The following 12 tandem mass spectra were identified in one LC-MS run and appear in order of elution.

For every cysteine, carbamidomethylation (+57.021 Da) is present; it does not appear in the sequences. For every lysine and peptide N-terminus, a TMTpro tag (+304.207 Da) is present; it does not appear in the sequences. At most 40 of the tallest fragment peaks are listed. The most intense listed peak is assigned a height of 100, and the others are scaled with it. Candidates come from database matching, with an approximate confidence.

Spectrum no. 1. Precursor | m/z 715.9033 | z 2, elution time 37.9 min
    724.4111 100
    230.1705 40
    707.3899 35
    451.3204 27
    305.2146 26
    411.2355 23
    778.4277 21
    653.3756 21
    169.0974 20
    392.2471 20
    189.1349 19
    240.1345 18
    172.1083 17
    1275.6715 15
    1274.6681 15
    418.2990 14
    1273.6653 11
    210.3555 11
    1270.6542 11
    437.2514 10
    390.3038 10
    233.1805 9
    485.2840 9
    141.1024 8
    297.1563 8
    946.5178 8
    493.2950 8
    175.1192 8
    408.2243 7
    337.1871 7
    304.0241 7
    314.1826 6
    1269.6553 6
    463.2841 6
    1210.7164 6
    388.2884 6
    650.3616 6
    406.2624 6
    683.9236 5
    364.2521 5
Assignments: whole tag = 305.2146, b1 = 406.2624, y1 = 451.3204, y3 = 653.3756, precursor-NH3^2 = 707.3899, b5 = 778.4277
Sequence: TTGVDSDK [high, 90%]
Calculated monoisotopic mass: 1429.7910 Da; Mass error: +0.8 ppm; Explained intensity: 22%; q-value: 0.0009; Observed mass: 1429.792 Da

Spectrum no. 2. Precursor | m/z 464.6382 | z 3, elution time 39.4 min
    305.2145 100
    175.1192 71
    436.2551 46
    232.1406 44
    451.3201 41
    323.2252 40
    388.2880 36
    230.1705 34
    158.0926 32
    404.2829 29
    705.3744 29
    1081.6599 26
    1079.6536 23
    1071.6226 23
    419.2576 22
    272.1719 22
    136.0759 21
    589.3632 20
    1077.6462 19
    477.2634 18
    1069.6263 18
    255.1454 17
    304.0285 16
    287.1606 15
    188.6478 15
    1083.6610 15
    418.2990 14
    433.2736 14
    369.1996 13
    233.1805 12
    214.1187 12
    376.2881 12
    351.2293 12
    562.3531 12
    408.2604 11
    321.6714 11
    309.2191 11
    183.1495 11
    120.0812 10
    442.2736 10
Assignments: y1-NH3 = 158.0926, y1 = 175.1192, y2-NH3 = 255.1454, y2 = 272.1719, whole tag = 305.2145, b1 = 419.2576, b3 = 589.3632
Sequence: NLGVKPR [high, 95%]
Calculated monoisotopic mass: 1390.8906 Da; Mass error: +1.6 ppm; Explained intensity: 30%; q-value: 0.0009; Protein: Alpha-mannosidase 2 (Man2a1, P28494); Observed mass: 1390.893 Da

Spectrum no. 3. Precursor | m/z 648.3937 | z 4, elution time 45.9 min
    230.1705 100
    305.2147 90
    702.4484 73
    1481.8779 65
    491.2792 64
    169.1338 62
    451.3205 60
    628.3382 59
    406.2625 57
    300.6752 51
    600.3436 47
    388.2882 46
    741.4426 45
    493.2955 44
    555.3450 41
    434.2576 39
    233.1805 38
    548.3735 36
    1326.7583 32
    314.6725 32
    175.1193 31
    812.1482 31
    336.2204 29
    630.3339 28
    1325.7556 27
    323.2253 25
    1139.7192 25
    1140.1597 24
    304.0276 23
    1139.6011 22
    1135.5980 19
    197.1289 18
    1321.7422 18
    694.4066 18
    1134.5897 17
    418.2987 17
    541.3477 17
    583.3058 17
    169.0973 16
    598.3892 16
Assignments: whole tag = 305.2147, b1 = 406.2625, y1 = 451.3205, b2 = 493.2955, y2 = 548.3735, b5^2 = 555.3450, y4 = 702.4484, y12^2 = 741.4426, y8 = 1139.7192, y12 = 1481.8779
Sequence: TSPSKPSSAPALRPGPK [high, 90%]
Calculated monoisotopic mass: 2589.5424 Da; Mass error: +1.3 ppm; Explained intensity: 35%; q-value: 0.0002; Protein: Microtubule-associated protein 4 (Map4, Q5M7W5); Observed mass: 2589.546 Da

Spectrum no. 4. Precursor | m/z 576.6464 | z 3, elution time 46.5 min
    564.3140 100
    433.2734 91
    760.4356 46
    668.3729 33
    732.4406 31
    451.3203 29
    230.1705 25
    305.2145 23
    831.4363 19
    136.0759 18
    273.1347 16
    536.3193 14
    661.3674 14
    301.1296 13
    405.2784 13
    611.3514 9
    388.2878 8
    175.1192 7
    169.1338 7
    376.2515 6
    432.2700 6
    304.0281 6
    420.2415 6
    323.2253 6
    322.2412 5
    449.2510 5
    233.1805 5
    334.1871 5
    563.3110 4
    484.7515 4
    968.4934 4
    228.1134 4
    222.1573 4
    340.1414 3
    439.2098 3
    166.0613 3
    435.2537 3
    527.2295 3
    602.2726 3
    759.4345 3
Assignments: imm Y = 136.0759, internal-HY-CO = 273.1347, internal-HY = 301.1296, whole tag = 305.2145, internal-PVH = 334.1871, a1 = 405.2784, b1 = 433.2734, b5^2 = 449.2510, y1 = 451.3203, y5^2 = 484.7515, a2 = 536.3193, b2 = 564.3140, y2 = 611.3514, b3 = 661.3674, y3 = 668.3729, a4 = 732.4406, b4 = 760.4356, y4 = 831.4363, y5 = 968.4934
Sequence: QMPVHYGCK [very high, 99%]
Calculated monoisotopic mass: 1726.9144 Da; Mass error: +1.7 ppm; Explained intensity: 80%; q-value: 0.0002; Protein: 2-oxoisovalerate dehydrogenase subunit alpha, mitochondrial (Bckdha, P11960); Observed mass: 1726.917 Da

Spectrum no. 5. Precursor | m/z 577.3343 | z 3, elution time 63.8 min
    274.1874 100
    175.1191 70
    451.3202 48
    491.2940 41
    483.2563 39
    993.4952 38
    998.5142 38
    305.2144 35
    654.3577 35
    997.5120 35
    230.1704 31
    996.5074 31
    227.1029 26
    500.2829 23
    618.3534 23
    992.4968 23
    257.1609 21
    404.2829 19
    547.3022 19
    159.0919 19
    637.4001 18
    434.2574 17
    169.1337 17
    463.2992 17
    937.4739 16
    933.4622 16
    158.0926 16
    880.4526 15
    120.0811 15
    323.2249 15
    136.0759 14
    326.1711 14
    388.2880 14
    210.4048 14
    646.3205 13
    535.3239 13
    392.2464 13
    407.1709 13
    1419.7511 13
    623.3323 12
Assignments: imm F = 120.0811, imm W = 159.0919, whole tag = 305.2144, b1 = 392.2464, y1 = 451.3202, b7^2 = 547.3022, b3-NH3 = 618.3534, y2 = 637.4001
Sequence: SSRPVFDWK [high, 90%]
Calculated monoisotopic mass: 1728.9808 Da; Mass error: +0.1 ppm; Explained intensity: 19%; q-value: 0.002; Protein: Glutaryl-CoA dehydrogenase, mitochondrial (Gcdh, A6IY64); Observed mass: 1728.981 Da

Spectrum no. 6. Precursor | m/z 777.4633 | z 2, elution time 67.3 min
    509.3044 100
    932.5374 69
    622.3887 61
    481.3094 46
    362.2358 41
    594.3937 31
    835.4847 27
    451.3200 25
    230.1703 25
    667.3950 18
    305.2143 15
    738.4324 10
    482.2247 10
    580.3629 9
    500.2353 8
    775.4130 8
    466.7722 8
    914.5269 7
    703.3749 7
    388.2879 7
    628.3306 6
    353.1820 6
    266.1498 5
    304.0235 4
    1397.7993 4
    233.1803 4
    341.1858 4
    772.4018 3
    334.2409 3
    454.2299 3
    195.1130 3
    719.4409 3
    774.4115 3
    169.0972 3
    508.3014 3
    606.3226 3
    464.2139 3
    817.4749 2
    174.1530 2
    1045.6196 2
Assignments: internal-PA = 169.0972, internal-PP = 195.1130, internal-PPA = 266.1498, whole tag = 305.2143, a1 = 334.2409, internal-PPAS = 353.1820, b1 = 362.2358, y1 = 451.3200, y6^2 = 466.7722, a2 = 481.3094, internal-PPASE = 482.2247, b2 = 509.3044, y2 = 580.3629, a3 = 594.3937, b3 = 622.3887, y3 = 667.3950, b4 = 719.4409, y4 = 738.4324, y5-H2O = 817.4749, y5 = 835.4847, y6-H2O = 914.5269, y6 = 932.5374, y7 = 1045.6196
Sequence: GFLPPASEK [very high, 99%]
Calculated monoisotopic mass: 1552.9110 Da; Mass error: +0.7 ppm; Explained intensity: 84%; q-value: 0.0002; Observed mass: 1552.912 Da

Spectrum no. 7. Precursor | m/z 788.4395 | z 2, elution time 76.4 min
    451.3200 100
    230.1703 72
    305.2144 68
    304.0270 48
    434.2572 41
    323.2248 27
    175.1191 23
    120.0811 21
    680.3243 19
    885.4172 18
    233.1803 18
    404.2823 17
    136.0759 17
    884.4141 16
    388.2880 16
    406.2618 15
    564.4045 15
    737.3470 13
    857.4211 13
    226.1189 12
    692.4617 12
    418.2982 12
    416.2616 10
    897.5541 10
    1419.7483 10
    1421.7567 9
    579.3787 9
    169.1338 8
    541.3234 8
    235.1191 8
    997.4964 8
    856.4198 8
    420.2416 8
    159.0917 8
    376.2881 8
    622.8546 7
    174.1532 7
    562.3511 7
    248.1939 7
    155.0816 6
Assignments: imm F = 120.0811, whole tag = 305.2144, a1 = 406.2618, b1 = 434.2572, y1 = 451.3200, y2-NH3 = 562.3511, y2 = 579.3787, b3 = 680.3243, y3 = 692.4617, b4 = 737.3470, a5 = 856.4198, b5 = 884.4141, b5 iso1 = 885.4172, b6 = 997.4964
Sequence: EMDGFLQK [very high, 99%]
Calculated monoisotopic mass: 1574.8624 Da; Mass error: +1.3 ppm; Explained intensity: 47%; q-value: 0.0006; Protein: Phosphomannomutase (Pmm2, B5DF46); Observed mass: 1574.864 Da

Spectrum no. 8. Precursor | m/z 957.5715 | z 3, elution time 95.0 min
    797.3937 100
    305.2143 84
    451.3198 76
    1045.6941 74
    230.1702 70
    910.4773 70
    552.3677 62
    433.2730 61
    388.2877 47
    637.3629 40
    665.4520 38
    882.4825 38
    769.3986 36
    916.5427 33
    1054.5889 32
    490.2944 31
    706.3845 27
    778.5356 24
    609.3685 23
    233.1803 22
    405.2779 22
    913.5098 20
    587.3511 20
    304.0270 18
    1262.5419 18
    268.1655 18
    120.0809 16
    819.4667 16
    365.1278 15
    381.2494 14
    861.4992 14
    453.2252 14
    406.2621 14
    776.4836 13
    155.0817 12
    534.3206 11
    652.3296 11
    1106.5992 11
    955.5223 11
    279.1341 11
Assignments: imm F = 120.0809, internal-PG = 155.0817, internal-PGL = 268.1655, whole tag = 305.2143, internal-GFC = 365.1278, internal-PGLL = 381.2494, a1 = 405.2779, b1 = 433.2730, y1 = 451.3198, b2 = 490.2944, y2 = 552.3677, a3 = 609.3685, b3 = 637.3629, y3 = 665.4520, a4 = 769.3986, y4 = 778.5356, b4 = 797.3937, a5 = 882.4825, b5 = 910.4773, b11^2 = 913.5098, internal-PVETGK = 916.5427, y7 = 1045.6941, b7 = 1106.5992
Sequence: QGFCIPVETGKPGLLLTK [very high, 99%]
Calculated monoisotopic mass: 2869.6921 Da; Mass error: +0.2 ppm; Explained intensity: 71%; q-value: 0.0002; Protein: Long-chain fatty acid transport protein 5 (Slc27a5, Q9ES38); Observed mass: 2869.693 Da

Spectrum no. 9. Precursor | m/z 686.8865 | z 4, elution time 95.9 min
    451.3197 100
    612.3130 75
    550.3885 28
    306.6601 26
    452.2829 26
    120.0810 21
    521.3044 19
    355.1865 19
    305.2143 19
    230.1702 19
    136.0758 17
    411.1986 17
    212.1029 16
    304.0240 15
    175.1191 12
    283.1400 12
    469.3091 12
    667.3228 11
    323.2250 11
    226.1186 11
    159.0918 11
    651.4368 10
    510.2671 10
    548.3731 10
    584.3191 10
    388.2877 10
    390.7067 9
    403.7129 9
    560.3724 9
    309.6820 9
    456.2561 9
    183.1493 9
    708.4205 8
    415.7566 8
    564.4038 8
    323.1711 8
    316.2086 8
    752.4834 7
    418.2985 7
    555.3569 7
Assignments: imm F = 120.0810, internal-PN = 212.1029, internal-PQ = 226.1186, internal-PNA = 283.1400, whole tag = 305.2143, internal-PPQ = 323.1711, internal-PNAQ = 411.1986, y1 = 451.3197, b1 = 452.2829, internal-PNAQV = 510.2671, y2 = 550.3885, a2 = 584.3191, b2 = 612.3130, y3 = 651.4368, y4 = 752.4834
Sequence: FCPPPPQIPNAQVIETTVK [high, 90%]
Calculated monoisotopic mass: 2743.5228 Da; Mass error: -2.2 ppm; Explained intensity: 56%; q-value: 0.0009; Observed mass: 2743.517 Da

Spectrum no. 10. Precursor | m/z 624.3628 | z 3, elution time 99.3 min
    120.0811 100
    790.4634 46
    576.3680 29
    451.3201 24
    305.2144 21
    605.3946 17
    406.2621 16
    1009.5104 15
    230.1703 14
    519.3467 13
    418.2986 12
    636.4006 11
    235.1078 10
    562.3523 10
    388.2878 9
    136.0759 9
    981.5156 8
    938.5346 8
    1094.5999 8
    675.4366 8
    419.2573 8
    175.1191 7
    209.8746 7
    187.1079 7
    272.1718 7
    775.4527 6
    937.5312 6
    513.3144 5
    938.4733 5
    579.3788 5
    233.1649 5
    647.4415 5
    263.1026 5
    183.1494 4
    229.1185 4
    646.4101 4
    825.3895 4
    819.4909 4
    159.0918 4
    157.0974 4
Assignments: imm F = 120.0811, y1 = 175.1191, whole tag = 305.2144, b1 = 418.2986, y5 = 513.3144, b3 = 646.4101, b4 = 775.4527
Sequence: LLDEFVSLHGPALR [high, 90%]
Calculated monoisotopic mass: 1870.0637 Da; Mass error: +1.5 ppm; Explained intensity: 31%; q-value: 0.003; Protein: Tubulin tyrosine ligase like 12 (Ttll12, D4A1Q9); Observed mass: 1870.067 Da

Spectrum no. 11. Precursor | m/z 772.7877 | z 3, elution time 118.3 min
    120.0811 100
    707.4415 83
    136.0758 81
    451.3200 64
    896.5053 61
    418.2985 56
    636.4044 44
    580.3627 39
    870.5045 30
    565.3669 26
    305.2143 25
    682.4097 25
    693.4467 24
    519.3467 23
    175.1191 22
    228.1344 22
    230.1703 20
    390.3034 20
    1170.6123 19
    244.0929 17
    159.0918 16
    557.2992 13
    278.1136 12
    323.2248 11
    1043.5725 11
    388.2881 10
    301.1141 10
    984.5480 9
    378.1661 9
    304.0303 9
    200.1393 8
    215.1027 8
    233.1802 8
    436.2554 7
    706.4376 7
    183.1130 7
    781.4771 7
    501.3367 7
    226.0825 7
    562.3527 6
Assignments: imm F = 120.0811, imm Y = 136.0758, internal-IN-CO = 200.1393, internal-NE-H2O = 226.0825, internal-IN = 228.1344, internal-NE = 244.0929, internal-YN = 278.1136, internal-NEG = 301.1141, whole tag = 305.2143, a1 = 390.3034, b1 = 418.2985, y1 = 451.3200, y2-H2O = 562.3527, b2 = 565.3669, y2 = 580.3627, b3 = 636.4044, y3 = 693.4467, b4 = 707.4415, b5 = 870.5045, b6 = 984.5480, b8 = 1170.6123
Sequence: LFAAYNEGIINLLEK [very high, 99%]
Calculated monoisotopic mass: 2315.3386 Da; Mass error: +1.1 ppm; Explained intensity: 71%; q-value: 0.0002; Protein: Phosphatidylinositol-binding clathrin assembly protein (Picalm, O55012); Observed mass: 2315.341 Da

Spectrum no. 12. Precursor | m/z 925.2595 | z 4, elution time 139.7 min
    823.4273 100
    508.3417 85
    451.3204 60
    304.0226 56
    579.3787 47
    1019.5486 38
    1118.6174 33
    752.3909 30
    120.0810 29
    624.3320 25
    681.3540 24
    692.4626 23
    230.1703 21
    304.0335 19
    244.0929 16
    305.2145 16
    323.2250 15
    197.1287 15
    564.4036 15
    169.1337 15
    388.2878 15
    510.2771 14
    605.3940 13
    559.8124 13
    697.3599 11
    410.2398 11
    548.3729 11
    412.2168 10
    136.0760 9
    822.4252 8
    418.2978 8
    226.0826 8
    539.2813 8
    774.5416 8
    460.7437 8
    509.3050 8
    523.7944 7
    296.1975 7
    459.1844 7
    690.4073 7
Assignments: imm F = 120.0810, internal-PV-CO = 169.1337, internal-PV = 197.1287, internal-DQ = 244.0929, internal-PVV = 296.1975, whole tag = 305.2145, internal-PVVN = 410.2398, y1 = 451.3204, y2 = 508.3417, b2 = 509.3050, internal-PVVNE = 539.2813, y3 = 579.3787, b3 = 624.3320, y4 = 692.4626, b4 = 752.3909, b5 = 823.4273, b7 = 1019.5486, b8 = 1118.6174
Sequence: GFDQAPVVNESGAILGMVTLGNMLSSLLAGK [high, 90%]
Calculated monoisotopic mass: 3697.0080 Da; Mass error: +0.2 ppm; Explained intensity: 65%; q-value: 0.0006; Protein: Cystathionine beta-synthase (Cbs, P32232); Observed mass: 3697.009 Da

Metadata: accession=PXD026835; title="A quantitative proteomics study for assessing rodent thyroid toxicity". organism=Rattus norvegicus. Male Wistar rats were fed the direct thyroid toxicant propylthiouracil or the indirect toxicant phenytoin at two doses for 2 or 4 weeks, or 4 weeks plus 2 weeks recovery, with vehicle-diet controls, to study thyroid toxicity by multi-omics. Liver and thyroid proteomes were measured in TMTpro 16-plex mixes, each combining treatment groups, controls and a pooled reference. The runs here are the two fractions of one liver TMT mix. Tissue lysed in RIPA buffer with inhibitors; SP3 digestion with trypsin; TMTpro 16-plex labelling; two fractions; nano-LC (UltiMate 3000, NanoMate ESI) on Q Exactive HF, top-15 data-dependent acquisition. The peptides result from digestion with trypsin. Recorded with HCD fragmentation (instrument: Q Exactive HF).